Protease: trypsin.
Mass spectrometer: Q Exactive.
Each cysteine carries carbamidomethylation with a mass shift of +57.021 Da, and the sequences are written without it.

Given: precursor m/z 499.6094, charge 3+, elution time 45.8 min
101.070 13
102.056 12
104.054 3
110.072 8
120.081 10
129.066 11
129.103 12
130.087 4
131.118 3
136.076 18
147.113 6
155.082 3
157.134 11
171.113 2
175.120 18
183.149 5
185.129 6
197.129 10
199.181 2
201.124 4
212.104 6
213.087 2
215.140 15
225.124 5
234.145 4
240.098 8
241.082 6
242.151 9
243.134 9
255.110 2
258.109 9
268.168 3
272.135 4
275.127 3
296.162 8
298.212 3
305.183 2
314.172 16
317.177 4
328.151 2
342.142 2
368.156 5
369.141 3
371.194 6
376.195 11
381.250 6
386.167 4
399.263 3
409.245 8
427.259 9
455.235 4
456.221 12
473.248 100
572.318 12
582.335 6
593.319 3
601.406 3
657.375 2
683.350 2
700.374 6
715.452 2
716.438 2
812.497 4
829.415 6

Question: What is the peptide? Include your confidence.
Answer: EIAIIQEQVPSNR (firm)

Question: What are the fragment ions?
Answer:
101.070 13 Imm-Q
102.056 12 a1
104.054 3 ?
110.072 8 ?
120.081 10 ?
129.066 11 ?
129.103 12 ?
130.087 4 ?
131.118 3 ?
136.076 18 ?
147.113 6 ?
155.082 3 ?
157.134 11 int IA-CO
171.113 2 ?
175.120 18 y1
183.149 5 ?
185.129 6 int IA
197.129 10 int VP
199.181 2 ?
201.124 4 ?
212.104 6 ?
213.087 2 ?
215.140 15 a2
225.124 5 b2-H2O
234.145 4 ?
240.098 8 int QE-H2O
241.082 6 ?
242.151 9 int IQ
243.134 9 b2
255.110 2 ?
258.109 9 int QE
268.168 3 ?
272.135 4 y2-NH3
275.127 3 ?
296.162 8 b3-H2O
298.212 3 int IAI
305.183 2 ?
314.172 16 b3
317.177 4 ?
328.151 2 ?
342.142 2 ?
368.156 5 int QEQ-H2O
369.141 3 ?
371.194 6 int IQE
376.195 11 y3
381.250 6 ?
386.167 4 int QEQ
399.263 3 a4
409.245 8 b4-H2O
427.259 9 b4
455.235 4 y4-H2O
456.221 12 y4-NH3
473.248 100 y4
572.318 12 y5
582.335 6 ?
593.319 3 ?
601.406 3 ?
657.375 2 ?
683.350 2 y6-NH3
700.374 6 y6
715.452 2 ?
716.438 2 ?
812.497 4 ?
829.415 6 y7

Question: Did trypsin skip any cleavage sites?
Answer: Count: 0.